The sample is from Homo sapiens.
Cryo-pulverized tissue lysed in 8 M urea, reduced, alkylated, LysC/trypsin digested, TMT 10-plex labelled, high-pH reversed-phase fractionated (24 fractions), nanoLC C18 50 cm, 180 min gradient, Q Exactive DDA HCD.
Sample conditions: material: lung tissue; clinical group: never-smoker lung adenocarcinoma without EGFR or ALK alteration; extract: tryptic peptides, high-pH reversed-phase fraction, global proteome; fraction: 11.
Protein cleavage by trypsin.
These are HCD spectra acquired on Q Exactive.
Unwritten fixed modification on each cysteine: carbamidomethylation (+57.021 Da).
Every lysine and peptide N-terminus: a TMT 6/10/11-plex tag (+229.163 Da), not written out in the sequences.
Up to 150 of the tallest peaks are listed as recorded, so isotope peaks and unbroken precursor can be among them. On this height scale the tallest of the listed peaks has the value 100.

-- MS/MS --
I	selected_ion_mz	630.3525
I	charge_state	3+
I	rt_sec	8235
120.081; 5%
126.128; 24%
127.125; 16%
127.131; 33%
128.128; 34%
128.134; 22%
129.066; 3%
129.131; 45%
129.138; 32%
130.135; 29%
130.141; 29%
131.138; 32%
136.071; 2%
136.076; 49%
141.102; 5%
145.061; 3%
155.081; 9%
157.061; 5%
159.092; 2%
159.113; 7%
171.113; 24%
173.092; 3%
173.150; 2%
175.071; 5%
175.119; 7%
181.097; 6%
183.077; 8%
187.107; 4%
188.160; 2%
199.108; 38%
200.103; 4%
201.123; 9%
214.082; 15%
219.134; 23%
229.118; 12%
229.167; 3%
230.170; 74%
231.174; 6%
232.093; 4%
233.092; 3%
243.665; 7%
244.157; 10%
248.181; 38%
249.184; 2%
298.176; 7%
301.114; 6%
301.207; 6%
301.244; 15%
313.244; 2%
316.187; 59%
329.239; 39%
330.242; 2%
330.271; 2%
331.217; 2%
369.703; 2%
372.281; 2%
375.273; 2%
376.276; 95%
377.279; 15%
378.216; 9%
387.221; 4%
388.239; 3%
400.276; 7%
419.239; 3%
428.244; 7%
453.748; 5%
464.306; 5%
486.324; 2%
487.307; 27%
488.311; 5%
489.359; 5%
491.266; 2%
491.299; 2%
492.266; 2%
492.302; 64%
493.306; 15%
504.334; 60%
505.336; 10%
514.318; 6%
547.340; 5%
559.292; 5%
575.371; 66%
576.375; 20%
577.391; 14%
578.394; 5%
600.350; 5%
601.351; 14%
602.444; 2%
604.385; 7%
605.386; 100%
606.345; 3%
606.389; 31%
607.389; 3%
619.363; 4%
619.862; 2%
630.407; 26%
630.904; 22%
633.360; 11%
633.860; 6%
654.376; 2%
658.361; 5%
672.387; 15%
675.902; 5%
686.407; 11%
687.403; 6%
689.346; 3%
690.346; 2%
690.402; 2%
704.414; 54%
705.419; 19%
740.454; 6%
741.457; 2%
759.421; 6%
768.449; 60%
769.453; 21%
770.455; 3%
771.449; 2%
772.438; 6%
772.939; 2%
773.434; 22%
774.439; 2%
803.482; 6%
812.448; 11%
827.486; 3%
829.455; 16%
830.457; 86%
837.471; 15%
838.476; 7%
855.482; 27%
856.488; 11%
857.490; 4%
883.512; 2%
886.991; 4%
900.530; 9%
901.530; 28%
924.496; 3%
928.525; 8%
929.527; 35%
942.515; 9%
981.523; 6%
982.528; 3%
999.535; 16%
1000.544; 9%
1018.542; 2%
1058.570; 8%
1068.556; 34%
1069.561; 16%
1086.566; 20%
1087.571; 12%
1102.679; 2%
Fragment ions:
y1 +K 376.276
y2 +Q 504.334
y3 +A 575.371
y4 +E 704.414
y5 +V 803.482
b1 +V 329.239
b2 +Y 492.302
b3 +I 605.386
b4 +Y 768.449
b5 +S 855.482
b6 +S 942.515
b7 +G 999.535
b8 +S 1086.566
y2-H2O 486.324
y2-NH3 487.307
y2-NH3 2+ 244.157
y4-H2O 686.407
y7-H2O 929.527
b5-H2O 837.471
b6-H2O 924.496
b7-H2O 981.523
b8-H2O 1068.556
a1 301.244
a2 464.306
a3 577.391
a4 740.454
a5 827.486
a8 1058.570
internal SG 145.061
internal SS-H2O 157.061
internal SV-CO 159.113
internal SS 175.071
internal SV 187.107
internal AQ 200.103
internal VE-CO 201.123
internal SSG-H2O 214.082
internal VE 229.118
internal SSG 232.093
Imm-Y 136.076
tag ion 230.170
tag reporter 126.128
tag reporter 127.125
tag reporter 127.131
tag reporter 128.128
tag reporter 128.134
tag reporter 129.131
tag reporter 129.138
tag reporter 130.135
tag reporter 130.141
tag reporter 131.138
tag ion 13C 231.174
b1 13C 330.242
y1 13C 377.279
y2-NH3 13C 488.311
b2 13C 493.306
y2 13C 505.336
y3 13C 576.375
a3 13C 578.394
b3 13C 606.389
b3 13C2 607.389
y4 13C 705.419
a4 13C 741.457
b4 13C 769.453
b4 13C2 770.455
b5-H2O 13C 838.476
b5 13C 856.488
b5 13C2 857.490
b7-H2O 13C 982.528
b7 13C 1000.544
b8-H2O 13C 1069.561
b8 13C 1087.571
Call: VYIYSSGSVEAQK
Confidence: 99%
Elemental formula: C80[13C]8H139N17[15N]2O26 | Mass error: +0.5 ppm | Cleavages seen: 12 of 12 | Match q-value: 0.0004 | Residues the ladder does not order: none